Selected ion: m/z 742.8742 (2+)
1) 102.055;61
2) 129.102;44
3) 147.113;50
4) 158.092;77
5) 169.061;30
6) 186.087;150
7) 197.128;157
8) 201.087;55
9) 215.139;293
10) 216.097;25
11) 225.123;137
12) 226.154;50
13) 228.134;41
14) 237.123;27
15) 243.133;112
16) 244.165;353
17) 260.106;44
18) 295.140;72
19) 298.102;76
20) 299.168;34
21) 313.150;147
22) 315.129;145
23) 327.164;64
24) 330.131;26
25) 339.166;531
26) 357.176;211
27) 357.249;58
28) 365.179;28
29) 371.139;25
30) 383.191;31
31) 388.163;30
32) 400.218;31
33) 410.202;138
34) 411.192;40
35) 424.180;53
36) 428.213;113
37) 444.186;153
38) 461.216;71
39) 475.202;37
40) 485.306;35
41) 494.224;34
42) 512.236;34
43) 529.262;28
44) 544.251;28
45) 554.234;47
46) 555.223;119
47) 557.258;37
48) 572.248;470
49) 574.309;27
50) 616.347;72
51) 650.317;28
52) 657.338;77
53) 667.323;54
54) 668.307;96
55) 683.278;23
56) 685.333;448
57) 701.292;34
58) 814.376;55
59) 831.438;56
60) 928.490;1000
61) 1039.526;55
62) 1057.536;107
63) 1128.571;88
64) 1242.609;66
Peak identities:
* 102.06 = a(1)
* 129.10 = y(1)-H2O
* 147.11 = y(1)
* 158.09 = int NA-CO
* 186.09 = int NA
* 201.09 = int AE
* 215.14 = a(2)
* 216.10 = int SQ
* 225.12 = b(2)-H2O
* 226.15 = y(2)-H2O
* 228.13 = int LN
* 243.13 = b(2)
* 244.17 = y(2)
* 260.11 = int QM
* 295.14 = int PSQ-H2O
* 299.17 = int LNA
* 313.15 = int PSQ
* 315.13 = int NAE
* 339.17 = b(3)-H2O
* 357.18 = b(3)
* 357.25 = y(3)
* 388.16 = int QMQ
* 400.22 = a(4)
* 410.20 = b(4)-H2O
* 428.21 = b(4)
* 485.31 = y(4)
* 529.26 = a(5)
* 557.26 = b(5)
* 572.25 = int PSQMQ
* 616.35 = y(5)
* 685.33 = int PSQMQI
* 831.44 = y(7)
* 928.49 = y(8)
* 1039.53 = y(9)-H2O
* 1057.54 = y(9)
* 1128.57 = y(10)
* 1242.61 = y(11)
Candidates:
1. ELNAEPSQMQIPK, probability 99%
Mods: none
Monoisotopic mass: 1483.7341 Da
Precursor error: -0.2 ppm
Share of listed intensity explained: 79%
Bond coverage: 10 of 12
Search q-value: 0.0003
Observed mass: 1483.734 Da

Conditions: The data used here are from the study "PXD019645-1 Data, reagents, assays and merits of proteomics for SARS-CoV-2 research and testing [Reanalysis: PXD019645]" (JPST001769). Peptides were produced with trypsin as the protease. MS instrument: Orbitrap Fusion Lumos.